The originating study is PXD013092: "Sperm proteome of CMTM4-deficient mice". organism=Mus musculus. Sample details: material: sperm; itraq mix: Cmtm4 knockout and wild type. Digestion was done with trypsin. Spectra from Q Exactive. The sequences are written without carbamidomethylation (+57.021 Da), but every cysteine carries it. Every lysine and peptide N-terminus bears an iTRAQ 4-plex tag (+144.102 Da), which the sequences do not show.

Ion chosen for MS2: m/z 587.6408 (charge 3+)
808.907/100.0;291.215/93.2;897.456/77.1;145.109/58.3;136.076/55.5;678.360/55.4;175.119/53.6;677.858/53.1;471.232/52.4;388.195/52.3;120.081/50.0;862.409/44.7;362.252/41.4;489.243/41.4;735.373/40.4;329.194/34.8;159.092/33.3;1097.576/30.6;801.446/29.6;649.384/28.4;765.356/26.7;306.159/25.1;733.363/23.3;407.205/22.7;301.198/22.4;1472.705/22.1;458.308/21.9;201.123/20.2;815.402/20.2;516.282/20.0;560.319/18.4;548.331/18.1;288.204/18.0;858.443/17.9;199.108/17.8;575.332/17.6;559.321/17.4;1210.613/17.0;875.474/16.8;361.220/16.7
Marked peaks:
291.22 → y1+ +K
362.25 → y2+ +A
548.33 → y3+ +W
649.38 → y4+ +T
897.46 → y6+ +PE(+21.98)
1097.58 → y8+ +SI
677.86 → y11++ +GTV
735.37 → y12++ +D
407.21 → b2+ +FD
733.36 → b6-H2O+
120.08 → immonium F
159.09 → immonium W
145.11 → whole tag
678.36 → y11++ M+1
Rank 1: FDGTVSIPETWAK and a sodium ion in place of a proton (+21.982 Da), position not fixed by the fragments, 0.90